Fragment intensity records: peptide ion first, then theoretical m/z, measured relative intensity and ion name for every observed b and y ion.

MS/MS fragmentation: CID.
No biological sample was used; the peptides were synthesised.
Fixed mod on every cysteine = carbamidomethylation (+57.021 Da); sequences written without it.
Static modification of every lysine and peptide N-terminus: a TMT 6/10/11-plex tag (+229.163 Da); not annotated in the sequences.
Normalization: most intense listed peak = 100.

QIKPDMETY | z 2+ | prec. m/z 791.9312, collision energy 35
358.229 = 7% b1+
471.313 = 6% b2+
520.829 = 100% b5++
586.349 = 5% b6++
650.870 = 30% b7++
701.394 = 21% b8++
755.292 = 6% y6+
828.571 = 12% b3+
1040.651 = 2% b5+
1112.550 = 6% y7+
1225.634 = 5% y8+
1300.734 = 1% b7+

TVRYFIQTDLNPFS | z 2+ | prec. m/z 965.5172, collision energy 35
331.218 = 1% b1+
350.171 = 10% y3+
430.286 = 2% b2+
464.214 = 4% y4+
569.335 = 3% b7++
577.298 = 3% y5+
586.387 = 3% b3+
619.858 = 3% b8++
677.372 = 93% b9++
692.325 = 1% y6+
733.914 = 23% b10++
749.451 = 5% b4+
750.878 = 3% y12++
790.935 = 100% b11++
793.373 = 7% y7+
800.412 = 4% y13++
839.462 = 35% b12++
896.519 = 9% b5+
912.996 = 51% b13++
921.431 = 10% y8+
1009.603 = 15% b6+
1137.662 = 14% b7+
1181.584 = 3% y10+
1238.709 = 6% b8+
1353.736 = 15% b9+
1466.820 = 15% b10+
1500.748 = 2% y12+
1580.863 = 46% b11+
1599.817 = 1% y13+

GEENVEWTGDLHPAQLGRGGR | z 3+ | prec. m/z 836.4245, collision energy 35
289.162 = 3% y3+
416.234 = 5% b2+
456.262 = 28% y9++
524.792 = 10% y10++
545.277 = 8% b3+
581.334 = 100% y11++
615.369 = 5% y6+
638.847 = 5% y12++
659.320 = 8% b4+
667.358 = 5% y13++
717.882 = 5% y14++
758.388 = 15% b5+
798.878 = 28% b12++
810.921 = 15% y15++
875.443 = 5% y16++
887.431 = 26% b6+
911.517 = 26% y9+
924.977 = 5% y17++
946.952 = 5% b15++
981.998 = 13% y18++
1003.495 = 5% b16++
1032.005 = 5% b17++
1046.520 = 10% y19++
1048.576 = 5% y10+
1073.510 = 8% b7+
1111.041 = 8% y20++
1138.567 = 3% b19++
1161.660 = 5% y11+
1167.077 = 28% b20++
1174.558 = 15% b8+
1346.606 = 56% b10+
1459.690 = 13% b11+
1596.749 = 5% b12+

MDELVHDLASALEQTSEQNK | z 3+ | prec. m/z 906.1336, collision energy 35
376.276 = 45% y1+
476.238 = 26% b2+
477.749 = 13% b6++
490.319 = 43% y2+
535.263 = 43% b7++
591.805 = 49% b8++
605.280 = 6% b3+
618.377 = 49% y3+
627.323 = 85% b9++
653.346 = 6% y9++
670.840 = 30% b10++
688.865 = 6% y10++
706.358 = 28% b11++
718.364 = 11% b4+
732.381 = 4% y11++
747.420 = 32% y4+
762.900 = 83% b12++
817.433 = 47% b5+
824.441 = 6% y13++
827.421 = 87% b13++
834.452 = 74% y5+
881.955 = 11% y14++
891.451 = 96% b14++
935.500 = 57% y6+
941.975 = 100% b15++
950.484 = 9% y15++
954.492 = 11% b6+
985.491 = 28% b16++
1000.018 = 4% y16++
1050.012 = 38% b17++
1056.560 = 2% y17++
1063.558 = 45% y7+
1069.519 = 11% b7+
1114.041 = 60% b18++
1121.082 = 4% y18++
1171.063 = 45% b19++
1178.595 = 4% y19++
1182.603 = 6% b8+
1192.601 = 45% y8+
1253.640 = 11% b9+
1305.685 = 26% y9+
1340.672 = 6% b10+
1376.722 = 9% y10+
1411.709 = 6% b11+
1463.754 = 11% y11+
1524.793 = 4% b12+
1534.791 = 4% y12+
1647.875 = 2% y13+
1653.836 = 9% b13+

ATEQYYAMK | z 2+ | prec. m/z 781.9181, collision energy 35
301.207 = 24% b1+
376.276 = 100% y1+
402.255 = 17% b2+
507.316 = 56% y2+
531.298 = 61% b3+
578.353 = 61% y3+
631.818 = 10% y8++
659.356 = 61% b4+
741.417 = 78% y4+
822.419 = 66% b5+
904.480 = 78% y5+
985.483 = 59% b6+
1032.539 = 61% y6+
1056.520 = 61% b7+
1161.581 = 20% y7+
1187.560 = 49% b8+
1262.629 = 46% y8+

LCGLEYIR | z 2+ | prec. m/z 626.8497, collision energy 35
288.203 = 4% y2+
343.254 = 21% b1+
375.711 = 2% y6++
451.266 = 62% y3+
503.285 = 13% b2+
560.306 = 19% b3+
580.309 = 5% y4+
673.390 = 24% b4+
693.393 = 3% y5+
750.414 = 16% y6+
802.433 = 100% b5+
910.445 = 37% y7+
965.496 = 55% b6+
1078.580 = 28% b7+

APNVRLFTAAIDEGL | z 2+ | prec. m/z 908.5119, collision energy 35
301.207 = 5% b1+
512.303 = 1% b3+
564.840 = 2% b8++
600.359 = 8% b9++
611.371 = 1% b4+
635.877 = 16% b10++
692.419 = 8% b11++
749.933 = 100% b12++
767.473 = 1% b5+
814.454 = 29% b13++
842.965 = 15% b14++
880.557 = 2% b6+
1027.625 = 2% b7+
1128.673 = 1% b8+
1199.710 = 5% b9+
1205.652 = 1% y11+
1270.747 = 5% b10+
1383.831 = 3% b11+
1498.858 = 2% b12+
1515.817 = 12% y14+

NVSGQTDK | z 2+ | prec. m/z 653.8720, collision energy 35
344.213 = 28% b1+
360.708 = 3% y4++
376.276 = 80% y1+
443.282 = 28% b2+
491.303 = 17% y2+
530.314 = 21% b3+
587.335 = 9% b4+
592.350 = 20% y3+
715.394 = 9% b5+
720.409 = 6% y4+
777.430 = 15% y5+
816.441 = 9% b6+
864.462 = 39% y6+
931.468 = 100% b7+
963.531 = 17% y7+

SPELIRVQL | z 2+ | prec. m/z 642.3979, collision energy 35
317.202 = 51% b1+
463.287 = 30% b6++
512.821 = 11% b7++
515.330 = 11% y4+
543.298 = 35% b3+
576.851 = 62% b8++
656.382 = 32% b4+
741.498 = 35% y6+
769.466 = 22% b5+
870.541 = 3% y7+
967.594 = 100% y8+

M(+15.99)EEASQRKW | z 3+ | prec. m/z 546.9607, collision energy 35
205.097 = 1% y1+
359.732 = 3% y3++
377.206 = 3% b1+
423.761 = 5% y4++
467.277 = 5% y5++
502.796 = 100% y6++
506.248 = 16% b2+
539.263 = 1% b7++
562.355 = 18% y2+
567.317 = 33% y7++
631.838 = 18% y8++
635.291 = 43% b3+
706.328 = 9% b4+
793.360 = 4% b5+

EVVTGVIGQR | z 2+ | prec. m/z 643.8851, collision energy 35
286.679 = 4% y5++
303.178 = 2% y2+
359.213 = 76% b1+
360.199 = 14% y3+
458.281 = 56% b2+
464.782 = 1% y9++
473.283 = 15% y4+
557.350 = 49% b3+
572.352 = 8% y5+
629.373 = 29% y6+
658.397 = 18% b4+
715.419 = 49% b5+
730.421 = 58% y7+
814.487 = 98% b6+
829.489 = 77% y8+
927.571 = 62% b7+
928.557 = 100% y9+
984.593 = 18% b8+
1112.651 = 26% b9+

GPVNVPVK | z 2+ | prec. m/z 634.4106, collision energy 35
287.192 = 10% b1+
376.276 = 29% y1+
384.244 = 1% b2+
475.344 = 3% y2+
483.313 = 11% b3+
491.318 = 9% y7++
572.397 = 100% y3+
597.356 = 44% b4+
671.465 = 14% y4+
696.424 = 51% b5+
785.508 = 13% y5+
793.477 = 3% b6+
884.577 = 2% y6+
892.545 = 11% b7+
981.629 = 19% y7+

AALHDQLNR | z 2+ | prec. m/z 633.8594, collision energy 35
289.162 = 2% y2+
301.207 = 10% b1+
369.211 = 5% b5++
372.244 = 16% b2+
402.246 = 2% y3+
433.240 = 15% b6++
448.241 = 1% y7++
485.328 = 22% b3+
489.782 = 3% b7++
530.305 = 100% y4+
546.804 = 12% b8++
622.387 = 10% b4+
645.331 = 6% y5+
737.414 = 100% b5+
782.390 = 16% y6+
865.473 = 5% b6+
895.474 = 9% y7+
966.512 = 12% y8+
978.557 = 4% b7+
1092.600 = 8% b8+